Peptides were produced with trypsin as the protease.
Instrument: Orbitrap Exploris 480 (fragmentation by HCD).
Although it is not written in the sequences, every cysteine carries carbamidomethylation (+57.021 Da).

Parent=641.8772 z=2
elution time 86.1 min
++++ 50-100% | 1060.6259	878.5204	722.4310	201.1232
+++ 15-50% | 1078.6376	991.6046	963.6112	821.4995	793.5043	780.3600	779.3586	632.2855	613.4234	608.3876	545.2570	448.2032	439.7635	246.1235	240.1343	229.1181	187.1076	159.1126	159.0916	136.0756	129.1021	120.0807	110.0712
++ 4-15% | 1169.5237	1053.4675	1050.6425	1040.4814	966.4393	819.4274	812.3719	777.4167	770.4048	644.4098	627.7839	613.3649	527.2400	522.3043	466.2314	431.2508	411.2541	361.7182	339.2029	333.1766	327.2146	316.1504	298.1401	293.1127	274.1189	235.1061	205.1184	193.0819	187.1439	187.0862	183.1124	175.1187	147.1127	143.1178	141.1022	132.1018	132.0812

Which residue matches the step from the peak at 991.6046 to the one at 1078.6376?
For a gap of 87.0330, the match is serine (S), with residue mass 87.0320.

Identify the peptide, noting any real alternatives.
GIRPAINVGLSVS
Confidence: almost certain
Close rivals: -

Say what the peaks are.
ion	m/z
a2	143.1178
y2-H2O	187.1076
y2	205.1184
b3	327.2146
b7^2	361.7182
b8^2	411.2541
b9-NH3^2	431.2508
b9^2	439.7635
b6	608.3876
y12^2	613.3649
b7	722.4310
a8	793.5043
b8	821.4995
b9	878.5204
a10	963.6112
b10	991.6046
a11	1050.6425
b11-H2O	1060.6259
b11	1078.6376

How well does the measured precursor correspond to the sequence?
-0.5 ppm, based on a calculated m/z of 641.8775.

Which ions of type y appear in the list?
y2 and y12.

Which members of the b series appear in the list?
b3, b6, b7, b8, b9, b10 and b11.

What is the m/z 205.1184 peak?
The ion y2 gives the peak at m/z 205.1184; it corresponds to the last 2 residues (VS), charge 1+.